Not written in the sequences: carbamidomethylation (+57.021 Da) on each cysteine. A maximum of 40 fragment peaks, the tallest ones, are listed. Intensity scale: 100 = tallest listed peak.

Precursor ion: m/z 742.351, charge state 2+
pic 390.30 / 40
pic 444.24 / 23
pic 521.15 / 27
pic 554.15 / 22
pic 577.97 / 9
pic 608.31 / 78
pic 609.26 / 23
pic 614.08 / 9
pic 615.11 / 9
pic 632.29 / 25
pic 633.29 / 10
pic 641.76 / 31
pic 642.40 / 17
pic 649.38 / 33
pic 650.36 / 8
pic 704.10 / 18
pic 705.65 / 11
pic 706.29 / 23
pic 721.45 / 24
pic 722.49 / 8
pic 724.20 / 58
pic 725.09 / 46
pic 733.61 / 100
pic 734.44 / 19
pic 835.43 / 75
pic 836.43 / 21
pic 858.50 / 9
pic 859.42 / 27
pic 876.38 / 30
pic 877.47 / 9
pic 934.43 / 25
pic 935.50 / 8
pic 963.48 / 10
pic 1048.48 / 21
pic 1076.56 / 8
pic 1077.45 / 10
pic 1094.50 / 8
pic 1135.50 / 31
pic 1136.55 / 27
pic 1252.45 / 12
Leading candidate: SNFSNVNLSMGTGR, probability 0.99
PTMs: none; Molecular formula: C60H98N20O22S; Calculated monoisotopic mass: 1482.6885 Da; Backbone bonds with an ion: 10 of 13; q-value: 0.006; Order taken from the database: S1-N2, G11-T12, G13-R14
Ions assigned: [(390.30, "y_4"), (521.15, "y_5"), (608.31, "y_6"), (609.26, "y_6 13C"), (632.29, "b_6-NH3"), (633.29, "b_6-NH3 13C"), (641.76, "y_12²⁺"), (649.38, "b_6"), (650.36, "b_6 13C"), (721.45, "y_7"), (722.49, "y_7 13C"), (733.61, "parent-H2O²⁺"), (835.43, "y_8"), (836.43, "y_8 13C"), (858.50, "b_8-H2O"), (859.42, "b_8-NH3"), (876.38, "b_8"), (877.47, "b_8 13C"), (934.43, "y_9"), (963.48, "b_9"), (1048.48, "y_10"), (1076.56, "b_10-H2O"), (1077.45, "b_10-NH3"), (1094.50, "b_10"), (1135.50, "y_11"), (1136.55, "y_11 13C"), (1252.45, "b_12")]

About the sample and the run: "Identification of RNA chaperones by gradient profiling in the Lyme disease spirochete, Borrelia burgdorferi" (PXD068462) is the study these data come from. The sample: run type: fraction series; organism: Borreliella burgdorferi; strain: B31-5A4; material: cell lysate; medium: BSK-II medium; extract: glycerol gradient 10-40% fraction; fraction: fraction 10. Cleavage enzyme: trypsin. MS instrument: LTQ Orbitrap Velos | fragmentation: CID. Expect fragment mass errors of up to 0.5 m/z.